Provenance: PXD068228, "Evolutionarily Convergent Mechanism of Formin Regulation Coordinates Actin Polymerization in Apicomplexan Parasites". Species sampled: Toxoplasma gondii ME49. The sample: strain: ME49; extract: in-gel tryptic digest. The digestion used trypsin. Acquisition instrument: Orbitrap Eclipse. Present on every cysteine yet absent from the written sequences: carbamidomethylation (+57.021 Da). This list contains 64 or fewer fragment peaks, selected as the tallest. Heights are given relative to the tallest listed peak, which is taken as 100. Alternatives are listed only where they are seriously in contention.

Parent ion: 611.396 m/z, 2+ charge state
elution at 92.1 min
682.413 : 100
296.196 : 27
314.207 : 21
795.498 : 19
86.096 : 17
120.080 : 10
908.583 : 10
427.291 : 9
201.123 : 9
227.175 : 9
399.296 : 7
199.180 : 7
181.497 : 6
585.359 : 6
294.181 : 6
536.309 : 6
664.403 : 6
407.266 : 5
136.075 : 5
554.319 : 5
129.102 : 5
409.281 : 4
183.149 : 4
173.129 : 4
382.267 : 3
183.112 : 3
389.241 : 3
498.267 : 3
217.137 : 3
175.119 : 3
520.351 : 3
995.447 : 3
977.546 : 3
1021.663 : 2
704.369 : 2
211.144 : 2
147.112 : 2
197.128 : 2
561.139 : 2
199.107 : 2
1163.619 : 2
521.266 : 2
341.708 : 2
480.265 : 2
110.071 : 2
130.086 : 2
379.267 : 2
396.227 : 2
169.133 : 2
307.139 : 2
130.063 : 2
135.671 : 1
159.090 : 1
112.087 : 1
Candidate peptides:
#1 LSLLIPPVIEK | 0.99
Share of listed intensity explained: 81%
Backbone bonds with an ion: 7 of 10
Precursor neutral mass: 1220.777 Da
Stretches of unproven order: L1-S2, P7-V8, I9-E10
Peak assignments:
imm(L/I): 86.096
y1-H2O: 129.102
y1-NH3: 130.086
y1: 147.112
int(PV-CO): 169.133
a2: 173.129
b2-H2O: 183.112
int(IP-CO): 183.149
int(PV): 197.128
int(LL-CO): 199.180
b2: 201.123
int(IP): 211.144
int(LL): 227.175
int(PPV): 294.181
b3-H2O: 296.196
b3: 314.207
y6++: 341.708
y3: 389.241
a4: 399.296
int(IPPV): 407.266
b4-H2O: 409.281
b4: 427.291
int(PPVIE): 536.309
y5: 585.359
y6-H2O: 664.403
y6: 682.413
y7: 795.498
y8: 908.583
y9: 1021.663